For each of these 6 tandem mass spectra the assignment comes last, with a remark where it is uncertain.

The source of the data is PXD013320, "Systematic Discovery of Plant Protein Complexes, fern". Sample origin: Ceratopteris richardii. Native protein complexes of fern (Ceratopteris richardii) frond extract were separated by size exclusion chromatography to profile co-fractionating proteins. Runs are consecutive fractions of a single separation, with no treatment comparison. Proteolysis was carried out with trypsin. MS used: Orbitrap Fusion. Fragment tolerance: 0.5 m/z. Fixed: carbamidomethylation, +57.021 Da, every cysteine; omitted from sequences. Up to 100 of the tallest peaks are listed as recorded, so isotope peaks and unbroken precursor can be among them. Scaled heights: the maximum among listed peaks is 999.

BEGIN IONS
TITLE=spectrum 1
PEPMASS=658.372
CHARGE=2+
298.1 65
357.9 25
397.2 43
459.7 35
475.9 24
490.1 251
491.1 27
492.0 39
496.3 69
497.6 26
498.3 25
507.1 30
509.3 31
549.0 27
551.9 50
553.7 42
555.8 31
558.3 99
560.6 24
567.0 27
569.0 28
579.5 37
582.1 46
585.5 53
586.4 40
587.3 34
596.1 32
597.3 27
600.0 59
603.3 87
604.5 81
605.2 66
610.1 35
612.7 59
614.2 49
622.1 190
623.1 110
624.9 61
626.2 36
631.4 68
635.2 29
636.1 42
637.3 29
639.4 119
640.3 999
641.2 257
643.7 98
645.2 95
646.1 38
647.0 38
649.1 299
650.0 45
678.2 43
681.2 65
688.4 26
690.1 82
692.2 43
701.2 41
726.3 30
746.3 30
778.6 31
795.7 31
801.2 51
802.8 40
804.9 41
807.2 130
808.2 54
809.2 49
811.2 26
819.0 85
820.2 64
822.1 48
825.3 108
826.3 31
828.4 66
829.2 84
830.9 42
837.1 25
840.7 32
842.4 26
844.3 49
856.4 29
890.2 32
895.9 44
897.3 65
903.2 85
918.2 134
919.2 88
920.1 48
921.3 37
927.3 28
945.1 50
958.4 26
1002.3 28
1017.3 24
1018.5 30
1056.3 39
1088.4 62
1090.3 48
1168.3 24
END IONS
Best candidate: LLAVVESIPDMK via the M+1 peak
Posterior probability: 90%
Chemical formula: C59H103N13O18S | Calculated monoisotopic mass: 1313.7265 Da | Intensity explained: 21%
What each peak is: y4 (490.1); y8 (918.2); b8-18 (807.2); b8 (825.3); y8 isotope (919.2); y5 (603.3); y7 (819.0); y6 (690.1); b5 (496.3); b3 (298.1); y10 (1088.4); b8-18 isotope (808.2); y7-18 (801.2); b4 (397.2); b8 isotope (826.3); y4 isotope (491.1); b11 (1168.3)

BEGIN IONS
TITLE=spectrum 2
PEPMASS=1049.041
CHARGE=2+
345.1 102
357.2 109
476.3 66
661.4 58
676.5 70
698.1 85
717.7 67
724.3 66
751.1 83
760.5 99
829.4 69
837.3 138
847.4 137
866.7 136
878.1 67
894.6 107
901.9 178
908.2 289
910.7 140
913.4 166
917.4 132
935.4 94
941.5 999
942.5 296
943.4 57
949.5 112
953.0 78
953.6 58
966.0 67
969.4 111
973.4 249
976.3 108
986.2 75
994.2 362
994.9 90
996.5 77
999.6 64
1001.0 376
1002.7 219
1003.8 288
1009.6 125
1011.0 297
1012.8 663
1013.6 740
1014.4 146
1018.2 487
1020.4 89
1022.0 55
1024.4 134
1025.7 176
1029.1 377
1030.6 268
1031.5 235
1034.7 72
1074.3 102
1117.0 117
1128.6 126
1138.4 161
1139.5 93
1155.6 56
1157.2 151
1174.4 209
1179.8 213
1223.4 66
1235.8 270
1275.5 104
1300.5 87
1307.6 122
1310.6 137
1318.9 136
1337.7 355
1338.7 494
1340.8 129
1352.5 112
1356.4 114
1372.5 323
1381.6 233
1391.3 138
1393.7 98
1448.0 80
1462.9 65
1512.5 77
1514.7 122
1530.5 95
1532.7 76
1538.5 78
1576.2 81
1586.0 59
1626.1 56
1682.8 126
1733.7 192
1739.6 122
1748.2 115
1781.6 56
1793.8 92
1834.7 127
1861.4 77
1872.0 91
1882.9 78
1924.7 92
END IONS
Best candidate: unassigned

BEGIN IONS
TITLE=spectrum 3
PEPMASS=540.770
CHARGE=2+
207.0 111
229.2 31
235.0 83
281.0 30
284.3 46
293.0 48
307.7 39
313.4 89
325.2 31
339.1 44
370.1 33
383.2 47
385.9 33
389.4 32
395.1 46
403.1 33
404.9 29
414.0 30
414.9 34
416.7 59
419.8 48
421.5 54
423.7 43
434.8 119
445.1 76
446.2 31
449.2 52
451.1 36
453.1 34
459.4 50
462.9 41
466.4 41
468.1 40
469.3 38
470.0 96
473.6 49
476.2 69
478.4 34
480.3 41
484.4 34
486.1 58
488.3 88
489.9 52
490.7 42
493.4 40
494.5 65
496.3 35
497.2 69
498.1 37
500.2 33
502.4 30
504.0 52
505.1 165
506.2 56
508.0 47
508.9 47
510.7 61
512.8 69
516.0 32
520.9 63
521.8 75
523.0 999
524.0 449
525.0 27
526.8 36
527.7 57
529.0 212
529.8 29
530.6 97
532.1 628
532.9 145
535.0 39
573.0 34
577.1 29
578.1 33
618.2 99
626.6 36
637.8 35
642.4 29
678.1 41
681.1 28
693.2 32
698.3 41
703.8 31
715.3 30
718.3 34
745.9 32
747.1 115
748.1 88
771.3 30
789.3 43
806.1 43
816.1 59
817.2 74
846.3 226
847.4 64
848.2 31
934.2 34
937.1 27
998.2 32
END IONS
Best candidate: no confident match

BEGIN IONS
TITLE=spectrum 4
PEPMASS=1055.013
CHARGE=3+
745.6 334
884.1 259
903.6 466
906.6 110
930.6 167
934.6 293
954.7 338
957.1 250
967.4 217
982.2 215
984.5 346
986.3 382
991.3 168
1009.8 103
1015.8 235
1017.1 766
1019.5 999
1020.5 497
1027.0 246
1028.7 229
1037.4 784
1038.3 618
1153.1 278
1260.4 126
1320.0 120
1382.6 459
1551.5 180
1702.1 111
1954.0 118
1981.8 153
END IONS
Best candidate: none found

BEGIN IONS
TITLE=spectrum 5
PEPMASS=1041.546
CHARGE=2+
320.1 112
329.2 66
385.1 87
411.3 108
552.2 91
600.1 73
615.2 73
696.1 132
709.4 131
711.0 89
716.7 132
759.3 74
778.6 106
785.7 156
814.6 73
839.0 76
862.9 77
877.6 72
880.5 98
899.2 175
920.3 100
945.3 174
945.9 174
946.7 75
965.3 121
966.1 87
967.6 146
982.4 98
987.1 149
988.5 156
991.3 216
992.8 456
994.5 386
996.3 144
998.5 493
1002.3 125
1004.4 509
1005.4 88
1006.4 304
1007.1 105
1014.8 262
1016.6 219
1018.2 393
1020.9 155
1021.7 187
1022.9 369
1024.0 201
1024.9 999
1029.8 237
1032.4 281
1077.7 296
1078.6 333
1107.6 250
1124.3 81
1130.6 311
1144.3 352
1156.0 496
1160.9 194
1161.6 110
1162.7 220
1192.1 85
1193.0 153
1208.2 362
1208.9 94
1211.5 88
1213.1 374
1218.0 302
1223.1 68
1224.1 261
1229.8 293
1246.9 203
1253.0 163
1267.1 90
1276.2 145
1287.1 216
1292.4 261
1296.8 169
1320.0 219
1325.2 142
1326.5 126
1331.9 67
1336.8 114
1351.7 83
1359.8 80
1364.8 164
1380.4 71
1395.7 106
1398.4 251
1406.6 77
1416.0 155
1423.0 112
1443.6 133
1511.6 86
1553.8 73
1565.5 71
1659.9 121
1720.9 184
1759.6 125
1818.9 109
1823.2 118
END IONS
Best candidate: no confident match

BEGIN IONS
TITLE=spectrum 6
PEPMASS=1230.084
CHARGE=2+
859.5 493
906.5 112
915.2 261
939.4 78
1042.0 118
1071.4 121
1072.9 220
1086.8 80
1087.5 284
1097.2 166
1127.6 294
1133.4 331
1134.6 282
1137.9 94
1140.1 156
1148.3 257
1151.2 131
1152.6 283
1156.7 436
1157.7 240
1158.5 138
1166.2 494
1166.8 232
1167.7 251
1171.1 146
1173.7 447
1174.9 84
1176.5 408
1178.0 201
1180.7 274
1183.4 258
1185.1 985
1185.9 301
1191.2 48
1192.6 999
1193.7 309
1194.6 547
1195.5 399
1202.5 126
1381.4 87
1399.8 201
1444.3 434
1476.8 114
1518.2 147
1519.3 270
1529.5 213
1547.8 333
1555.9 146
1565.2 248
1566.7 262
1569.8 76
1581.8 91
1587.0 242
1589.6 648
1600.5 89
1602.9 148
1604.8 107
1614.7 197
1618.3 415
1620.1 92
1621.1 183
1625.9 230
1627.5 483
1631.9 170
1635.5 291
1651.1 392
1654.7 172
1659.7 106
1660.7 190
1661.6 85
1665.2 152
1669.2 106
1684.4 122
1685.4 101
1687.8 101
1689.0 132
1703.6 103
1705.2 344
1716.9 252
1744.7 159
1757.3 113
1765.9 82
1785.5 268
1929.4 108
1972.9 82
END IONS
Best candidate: no peptide assigned